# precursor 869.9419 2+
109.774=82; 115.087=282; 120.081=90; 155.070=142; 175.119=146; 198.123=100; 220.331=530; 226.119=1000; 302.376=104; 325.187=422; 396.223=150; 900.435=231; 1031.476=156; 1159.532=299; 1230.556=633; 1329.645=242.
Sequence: LAPQVAQMTFMQFAR, very likely, 90%
PTMs: none
Calculated monoisotopic mass: 1737.8695 Da
Mass error: -0.1 ppm
Matched intensity: 51%
Precursor neutral mass: 1737.869 Da
Order taken from the database: L1-Q4, T9-A14
Explained peaks:
109.774=82 [?]; 115.087=282 [?]; 120.081=90 [imm F]; 155.070=142 [?]; 175.119=146 [y1]; 198.123=100 [?]; 220.331=530 [?]; 226.119=1000 [?]; 302.376=104 [?]; 325.187=422 [int PQV]; 396.223=150 [int APQV]; 900.435=231 [y7]; 1031.476=156 [y8]; 1159.532=299 [y9]; 1230.556=633 [y10]; 1329.645=242 [y11].

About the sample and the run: Peptides were produced with trypsin as the protease. Acquired on Orbitrap Fusion. Fragment peaks have been charge-reduced to 1+ wherever their charge could be determined.